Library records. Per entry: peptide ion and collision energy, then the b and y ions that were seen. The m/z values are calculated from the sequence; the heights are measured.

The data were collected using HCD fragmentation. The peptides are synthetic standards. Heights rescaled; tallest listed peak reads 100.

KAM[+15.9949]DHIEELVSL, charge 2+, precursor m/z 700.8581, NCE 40
	picco 110.0706 int. 10 immonium H
	picco 132.1019 int. 31 y(1)
	picco 200.1394 int. 3 b(2)
	picco 219.1339 int. 59 y(2)
	picco 347.1747 int. 3 b(3)
	picco 356.6760 int. 26 b(6)^2+
	picco 421.1973 int. 80 b(7)^2+
	picco 462.2017 int. 6 b(4)
	picco 485.7186 int. 100 b(8)^2+
	picco 542.2606 int. 11 b(9)^2+
	picco 599.2606 int. 72 b(5)
	picco 712.3447 int. 17 b(6)
	picco 841.3873 int. 13 b(7)
	picco 970.4299 int. 26 b(8)
	picco 1083.5139 int. 9 b(9)

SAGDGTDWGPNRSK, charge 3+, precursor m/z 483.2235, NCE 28
	picco 147.1128 int. 2 y(1)
	picco 159.0764 int. 18 b(2)
	picco 216.0979 int. 2 b(3)
	picco 234.1448 int. 1 y(2)
	picco 301.1745 int. 1 y(5)^2+
	picco 329.6852 int. 1 y(6)^2+
	picco 331.1248 int. 2 b(4)
	picco 390.2459 int. 1 y(3)
	picco 422.7249 int. 8 y(7)^2+
	picco 480.2383 int. 3 y(8)^2+
	picco 530.7621 int. 2 y(9)^2+
	picco 559.2729 int. 22 y(10)^2+
	picco 601.3416 int. 6 y(5)
	picco 616.7864 int. 10 y(11)^2+
	picco 645.2971 int. 100 y(12)^2+
	picco 658.3631 int. 13 y(6)
	picco 680.8157 int. 11 y(13)^2+
	picco 844.4424 int. 9 y(7)
	picco 959.4694 int. 3 y(8)

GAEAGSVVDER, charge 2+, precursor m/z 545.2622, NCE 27
	picco 129.0659 int. 54 b(2)
	picco 175.1190 int. 5 y(1)
	picco 258.1085 int. 61 b(3)
	picco 304.1616 int. 32 y(2)
	picco 309.1663 int. 1 y(5)^2+
	picco 329.1456 int. 23 b(4)
	picco 352.6823 int. 1 y(6)^2+
	picco 381.1931 int. 2 y(7)^2+
	picco 386.1670 int. 8 b(5)
	picco 416.7116 int. 2 y(8)^2+
	picco 419.1885 int. 24 y(3)
	picco 473.1991 int. 5 b(6)
	picco 481.2329 int. 6 y(9)^2+
	picco 516.7515 int. 1 y(10)^2+
	picco 518.2569 int. 49 y(4)
	picco 572.2675 int. 3 b(7)
	picco 617.3253 int. 26 y(5)
	picco 671.3359 int. 1 b(8)
	picco 704.3574 int. 28 y(6)
	picco 761.3788 int. 100 y(7)
	picco 786.3629 int. 1 b(9)
	picco 832.4159 int. 56 y(8)
	picco 915.4054 int. 1 b(10)
	picco 961.4585 int. 8 y(9)

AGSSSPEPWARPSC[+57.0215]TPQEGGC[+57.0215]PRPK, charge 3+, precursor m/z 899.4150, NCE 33
	picco 129.0659 int. 7 b(2)
	picco 147.1128 int. 3 y(1)
	picco 216.0979 int. 14 b(3)
	picco 244.1656 int. 2 y(2)
	picco 303.1299 int. 2 b(4)
	picco 386.2001 int. 4 y(7)^2+
	picco 390.1619 int. 5 b(5)
	picco 497.3195 int. 8 y(4)
	picco 563.2771 int. 19 y(10)^2+
	picco 563.7675 int. 9 b(11)^2+
	picco 613.8010 int. 3 y(11)^2+
	picco 616.2573 int. 3 b(7)
	picco 657.3501 int. 2 y(5)
	picco 714.3716 int. 5 y(6)
	picco 771.3930 int. 24 y(7)
	picco 786.3490 int. 4 b(15)^2+
	picco 863.9092 int. 8 y(15)^2+
	picco 900.4356 int. 56 y(8)
	picco 992.4675 int. 5 y(17)^2+
	picco 1028.4941 int. 6 y(9)
	picco 1040.9938 int. 100 y(18)^2+
	picco 1105.5151 int. 9 y(19)^2+
	picco 1125.5470 int. 20 y(10)
	picco 1154.0415 int. 95 y(20)^2+
	picco 1197.5575 int. 15 y(21)^2+
	picco 1241.0735 int. 5 y(22)^2+
	picco 1310.6124 int. 2 b(13)
	picco 1570.7101 int. 6 y(14)
	picco 1571.6907 int. 2 b(15)

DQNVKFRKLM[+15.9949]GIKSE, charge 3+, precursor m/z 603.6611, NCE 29
	picco 148.0604 int. 93 y(1)
	picco 235.0925 int. 100 y(2)
	picco 244.0928 int. 78 b(2)
	picco 358.1357 int. 49 b(3)
	picco 363.1874 int. 26 y(3)
	picco 444.7379 int. 5 b(7)^2+
	picco 457.2041 int. 16 b(4)
	picco 508.7854 int. 10 b(8)^2+
	picco 539.3079 int. 24 y(9)^2+
	picco 565.3275 int. 91 b(9)^2+
	picco 612.8421 int. 48 y(10)^2+
	picco 676.8896 int. 87 y(11)^2+
	picco 680.3284 int. 9 y(6)
	picco 723.8979 int. 52 b(12)^2+
	picco 726.4238 int. 38 y(12)^2+
	picco 783.4453 int. 86 y(13)^2+
	picco 787.9454 int. 67 b(13)^2+

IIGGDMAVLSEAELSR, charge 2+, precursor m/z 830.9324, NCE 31
	picco 175.1190 int. 5 y(1)
	picco 227.1754 int. 18 b(2)
	picco 262.1510 int. 5 y(2)
	picco 284.1969 int. 4 b(3)
	picco 341.2183 int. 1 b(4)
	picco 375.2350 int. 7 y(3)
	picco 456.2453 int. 6 b(5)
	picco 504.2776 int. 5 y(4)
	picco 575.3148 int. 15 y(5)
	picco 587.2858 int. 3 b(6)
	picco 658.3229 int. 5 b(7)
	picco 704.3574 int. 11 y(6)
	picco 757.3913 int. 5 b(8)
	picco 774.3903 int. 2 y(15)^2+
	picco 791.3893 int. 51 y(7)
	picco 870.4753 int. 1 b(9)
	picco 904.4734 int. 76 y(8)
	picco 1003.5419 int. 53 y(9)
	picco 1074.5790 int. 45 y(10)
	picco 1205.6195 int. 24 y(11)
	picco 1320.6464 int. 9 y(12)
	picco 1377.6678 int. 12 y(13)
	picco 1434.6893 int. 100 y(14)
	picco 1547.7734 int. 4 y(15)

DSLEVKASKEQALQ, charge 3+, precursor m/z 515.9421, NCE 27
	picco 147.0764 int. 100 y(1)
	picco 203.0663 int. 28 b(2)
	picco 260.1605 int. 11 y(2)
	picco 316.1503 int. 6 b(3)
	picco 445.1929 int. 15 b(4)
	picco 501.7826 int. 4 y(9)^2+
	picco 544.2613 int. 12 b(5)
	picco 551.3168 int. 15 y(10)^2+
	picco 608.3144 int. 7 b(11)^2+
	picco 615.8381 int. 26 y(11)^2+
	picco 643.8329 int. 14 b(12)^2+
	picco 672.3801 int. 47 y(12)^2+
	picco 700.3750 int. 17 b(13)^2+
	picco 715.8961 int. 5 y(13)^2+
	picco 716.3937 int. 6 y(6)
	picco 743.3934 int. 6 b(7)
	picco 830.4254 int. 6 b(8)
	picco 874.4629 int. 4 y(8)